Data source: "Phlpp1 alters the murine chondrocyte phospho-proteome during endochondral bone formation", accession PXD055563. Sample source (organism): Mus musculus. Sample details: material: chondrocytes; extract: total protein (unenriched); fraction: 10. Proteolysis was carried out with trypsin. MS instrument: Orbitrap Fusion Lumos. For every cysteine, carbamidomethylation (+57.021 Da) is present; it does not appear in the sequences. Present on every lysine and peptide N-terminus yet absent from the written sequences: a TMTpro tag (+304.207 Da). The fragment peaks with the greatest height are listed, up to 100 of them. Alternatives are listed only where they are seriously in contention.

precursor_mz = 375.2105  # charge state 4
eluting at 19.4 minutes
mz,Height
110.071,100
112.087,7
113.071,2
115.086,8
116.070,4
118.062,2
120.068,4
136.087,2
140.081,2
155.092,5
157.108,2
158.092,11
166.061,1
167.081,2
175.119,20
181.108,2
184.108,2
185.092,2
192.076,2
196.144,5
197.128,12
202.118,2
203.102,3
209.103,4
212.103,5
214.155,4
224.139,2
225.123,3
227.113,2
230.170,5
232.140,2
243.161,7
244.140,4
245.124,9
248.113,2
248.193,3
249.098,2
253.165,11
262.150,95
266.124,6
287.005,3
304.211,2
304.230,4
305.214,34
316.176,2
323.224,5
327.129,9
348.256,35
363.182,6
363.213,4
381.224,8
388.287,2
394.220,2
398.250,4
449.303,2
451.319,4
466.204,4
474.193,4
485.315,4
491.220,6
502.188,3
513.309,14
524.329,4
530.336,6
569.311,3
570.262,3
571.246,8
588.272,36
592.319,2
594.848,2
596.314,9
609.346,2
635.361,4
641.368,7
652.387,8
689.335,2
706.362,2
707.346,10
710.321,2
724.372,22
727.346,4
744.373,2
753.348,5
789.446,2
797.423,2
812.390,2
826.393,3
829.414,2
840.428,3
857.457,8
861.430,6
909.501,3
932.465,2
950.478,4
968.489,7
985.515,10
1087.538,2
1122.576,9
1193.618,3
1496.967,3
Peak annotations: H immonium (110.07); R-NH3 immonium (112.09); y1-H2O+ (157.11); y1-NH3+ (158.09); y1+ (175.12); int. PN-CO (184.11); int. PN (212.10); y2-H2O+ (244.14); y2-NH3+ (245.12); y2+ (262.15); int. HQ (266.12); cleaved tag (305.21); int. PND (327.13); a1+ (348.26); int. QLR (398.25); y4-NH3+ (474.19); a2+ (485.32); y4+ (491.22); b2+ (513.31); y5-H2O+ (570.26); y5-NH3+ (571.25); y5+ (588.27); b3+ (641.37); y6-NH3+ (727.35); y6+ (744.37); y7-NH3+ (840.43); y7+ (857.46); y8-NH3+ (968.49); y8+ (985.52); y9+ (1122.58)
Candidate sequences:
* AHQLRPNDSR	99%
Molecular formula: C56[13C]7H105N21[15N]2O19; Calculated mass: 1496.8133 Da; Share of listed intensity explained: 63%; Bonds covered: 8 of 9; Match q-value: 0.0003; Source protein: Cell division cycle protein 23 homolog (Cdc23, Q8BGZ4); Organism: Mus musculus; Observed mass: 1496.813 Da; Residues whose order the peaks leave open: N7-D8